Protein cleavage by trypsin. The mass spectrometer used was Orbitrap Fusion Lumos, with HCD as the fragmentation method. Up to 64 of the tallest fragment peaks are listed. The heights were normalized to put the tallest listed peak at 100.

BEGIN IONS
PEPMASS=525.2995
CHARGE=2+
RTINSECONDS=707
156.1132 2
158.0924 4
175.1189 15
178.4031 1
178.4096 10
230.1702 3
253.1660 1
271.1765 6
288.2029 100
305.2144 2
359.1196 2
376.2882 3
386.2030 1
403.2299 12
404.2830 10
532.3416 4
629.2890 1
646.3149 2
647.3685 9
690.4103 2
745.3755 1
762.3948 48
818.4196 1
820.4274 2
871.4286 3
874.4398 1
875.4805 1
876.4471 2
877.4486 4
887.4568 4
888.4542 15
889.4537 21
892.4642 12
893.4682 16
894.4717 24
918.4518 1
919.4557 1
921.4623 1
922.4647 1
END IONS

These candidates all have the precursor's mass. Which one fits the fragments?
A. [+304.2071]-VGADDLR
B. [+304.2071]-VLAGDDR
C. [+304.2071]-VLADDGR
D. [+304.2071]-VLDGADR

A, [+304.2071]-VGADDLR. How many b and y ions does each candidate match? 9 for A, 4 for B, 4 for C and 4 for D.

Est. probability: 0.98
What each peak is:
y1	175.1189
y2	288.2029
y3	403.2299
y6	646.3149
b1	404.2830
b3	532.3416
b4	647.3685
b5	762.3948
b6	875.4805
y1-NH3	158.0924
y2-NH3	271.1765
y3-NH3	386.2030
y6-NH3	629.2890
a1	376.2882
internal GADD	359.1196
cleaved tag	305.2144